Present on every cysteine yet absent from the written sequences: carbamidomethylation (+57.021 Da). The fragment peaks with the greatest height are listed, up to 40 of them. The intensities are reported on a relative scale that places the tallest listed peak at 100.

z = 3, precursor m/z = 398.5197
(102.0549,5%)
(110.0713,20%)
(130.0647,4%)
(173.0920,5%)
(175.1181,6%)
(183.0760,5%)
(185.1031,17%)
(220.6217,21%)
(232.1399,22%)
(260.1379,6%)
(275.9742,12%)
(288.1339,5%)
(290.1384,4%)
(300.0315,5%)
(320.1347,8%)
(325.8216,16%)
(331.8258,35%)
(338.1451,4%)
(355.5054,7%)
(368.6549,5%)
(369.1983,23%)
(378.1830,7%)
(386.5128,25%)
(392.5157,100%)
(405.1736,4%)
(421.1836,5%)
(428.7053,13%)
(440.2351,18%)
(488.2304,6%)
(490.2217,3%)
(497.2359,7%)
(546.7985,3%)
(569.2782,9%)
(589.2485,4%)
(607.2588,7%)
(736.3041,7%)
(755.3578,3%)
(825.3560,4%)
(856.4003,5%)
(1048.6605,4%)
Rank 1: EAHTWEAHGR
Match probability: 99%
Close rivals: none
Formula: C51H72N18O16; Theoretical neutral mass: 1192.5374 Da; Order not shown by the fragments: none
Interpreted peaks: 102.0549 (a1+) | 110.0713 (immonium H) | 173.0920 (a2+) | 175.1181 (y1+) | 183.0760 (b2-H2O+) | 185.1031 (y3++) | 220.6217 (y4++) | 232.1399 (y2+) | 260.1379 (int(TW-CO)) | 288.1339 (int(TW)) | 320.1347 (b3-H2O+) | 331.8258 (y8+++) | 338.1451 (b3+) | 355.5054 (y9+++) | 368.6549 (b6-H2O++) | 369.1983 (y3+) | 378.1830 (y6++) | 392.5157 (prec-H2O+++) | 421.1836 (b4-H2O+) | 428.7053 (y7++) | 440.2351 (y4+) | 488.2304 (y8-H2O++) | 497.2359 (y8++) | 569.2782 (y5+) | 607.2588 (b5-H2O+) | 736.3041 (b6-H2O+) | 755.3578 (y6+) | 825.3560 (b7+) | 856.4003 (y7+)

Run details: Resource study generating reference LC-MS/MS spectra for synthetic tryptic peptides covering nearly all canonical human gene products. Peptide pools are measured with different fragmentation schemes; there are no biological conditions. The sample: run type: standard. Fragmentation mode: HCD. No biological sample was used; the peptides were synthesised.